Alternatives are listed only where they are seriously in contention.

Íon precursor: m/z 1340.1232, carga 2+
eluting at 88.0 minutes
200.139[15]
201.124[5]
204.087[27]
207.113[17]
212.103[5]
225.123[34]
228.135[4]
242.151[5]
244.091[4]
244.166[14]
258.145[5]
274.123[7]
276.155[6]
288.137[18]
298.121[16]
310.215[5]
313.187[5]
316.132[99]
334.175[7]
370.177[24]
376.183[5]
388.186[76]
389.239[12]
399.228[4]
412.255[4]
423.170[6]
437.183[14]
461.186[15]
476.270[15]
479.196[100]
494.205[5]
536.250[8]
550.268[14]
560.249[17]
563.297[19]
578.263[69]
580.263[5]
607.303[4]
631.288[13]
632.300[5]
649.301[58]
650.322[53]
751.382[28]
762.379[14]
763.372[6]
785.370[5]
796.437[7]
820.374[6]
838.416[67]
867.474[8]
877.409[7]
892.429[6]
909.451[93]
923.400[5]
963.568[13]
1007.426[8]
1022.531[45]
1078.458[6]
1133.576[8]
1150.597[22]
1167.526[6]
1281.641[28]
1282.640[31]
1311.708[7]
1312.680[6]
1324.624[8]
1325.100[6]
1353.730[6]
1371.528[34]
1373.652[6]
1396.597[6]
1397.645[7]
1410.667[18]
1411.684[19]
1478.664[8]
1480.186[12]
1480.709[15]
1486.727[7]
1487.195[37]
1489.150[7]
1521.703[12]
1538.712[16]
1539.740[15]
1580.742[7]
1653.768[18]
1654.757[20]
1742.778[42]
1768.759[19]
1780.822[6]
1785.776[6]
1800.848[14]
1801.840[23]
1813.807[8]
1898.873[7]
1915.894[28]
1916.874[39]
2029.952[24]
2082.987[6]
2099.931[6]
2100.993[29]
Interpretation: LC[Propionamide]YVALDFEQEM[Oxidation]QIASTSSSLEK
Assignment confidence: more likely than not
Measured neutral mass: 2678.232 Da
Fragment matches:
m/z 909.451: y9
m/z 838.416: y8
m/z 1022.531: y10
m/z 751.382: y7
m/z 1150.597: y11
m/z 563.297: y5
m/z 288.137: b2
m/z 476.270: y4
m/z 550.268: b4
m/z 437.183: internal-C[Propionamide]YV
m/z 389.239: y3
m/z 1133.576: y11-NH3
m/z 1813.807: y16-NH3
m/z 334.175: internal-YVA
m/z 2099.931: b18-NH3
m/z 892.429: y9-NH3
m/z 276.155: y2
m/z 258.145: y2-H2O
m/z 376.183: internal-LDF
m/z 313.187: internal-QIA

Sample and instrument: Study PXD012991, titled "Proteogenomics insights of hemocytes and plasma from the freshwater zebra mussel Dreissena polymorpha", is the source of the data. Sample origin: Dreissena polymorpha. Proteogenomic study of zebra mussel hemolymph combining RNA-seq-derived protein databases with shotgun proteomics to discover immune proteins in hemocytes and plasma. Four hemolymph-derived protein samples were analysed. Protein cleavage by trypsin. Source instrument: Q Exactive.